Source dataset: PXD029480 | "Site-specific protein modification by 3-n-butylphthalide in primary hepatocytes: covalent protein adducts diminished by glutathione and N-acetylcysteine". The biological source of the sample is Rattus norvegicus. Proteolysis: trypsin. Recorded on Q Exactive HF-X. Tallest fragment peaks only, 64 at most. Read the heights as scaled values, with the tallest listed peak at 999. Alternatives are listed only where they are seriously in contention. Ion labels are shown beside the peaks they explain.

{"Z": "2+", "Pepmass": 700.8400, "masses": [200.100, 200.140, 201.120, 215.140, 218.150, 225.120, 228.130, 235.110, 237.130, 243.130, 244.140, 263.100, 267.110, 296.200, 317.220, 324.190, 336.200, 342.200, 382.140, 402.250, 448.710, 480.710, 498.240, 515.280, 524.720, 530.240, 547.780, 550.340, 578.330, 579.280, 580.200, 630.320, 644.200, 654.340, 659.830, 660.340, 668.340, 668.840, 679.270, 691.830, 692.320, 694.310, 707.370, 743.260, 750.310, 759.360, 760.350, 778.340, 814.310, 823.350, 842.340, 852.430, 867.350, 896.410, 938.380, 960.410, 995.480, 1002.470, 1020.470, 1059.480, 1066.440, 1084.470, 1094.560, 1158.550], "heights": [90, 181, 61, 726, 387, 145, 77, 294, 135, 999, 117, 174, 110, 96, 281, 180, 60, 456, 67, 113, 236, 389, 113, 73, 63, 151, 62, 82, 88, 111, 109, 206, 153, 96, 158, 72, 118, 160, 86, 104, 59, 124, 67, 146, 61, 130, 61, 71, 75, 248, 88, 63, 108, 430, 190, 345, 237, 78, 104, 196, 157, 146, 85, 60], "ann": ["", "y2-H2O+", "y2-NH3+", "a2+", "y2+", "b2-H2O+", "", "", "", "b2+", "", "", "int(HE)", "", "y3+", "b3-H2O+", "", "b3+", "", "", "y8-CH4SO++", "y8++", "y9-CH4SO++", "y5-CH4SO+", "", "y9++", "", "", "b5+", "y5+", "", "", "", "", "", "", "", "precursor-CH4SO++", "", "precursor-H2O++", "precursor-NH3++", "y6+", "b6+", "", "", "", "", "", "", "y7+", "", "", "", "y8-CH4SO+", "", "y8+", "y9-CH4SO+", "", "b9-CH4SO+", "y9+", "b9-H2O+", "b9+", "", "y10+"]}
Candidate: ELVVHEDM[Oxidation]DVAK
Conf.: very high, 99%
Molecular formula: C59H97N15O22S
Calculated monoisotopic mass: 1399.6653 Da
Explained intensity: 67%
Backbone bonds with an ion: 8 of 11
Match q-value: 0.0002
Taxon: Rattus norvegicus
Neutral mass: 1399.665 Da
Stretches of unproven order: E1-L2, M8-D9, A11-K12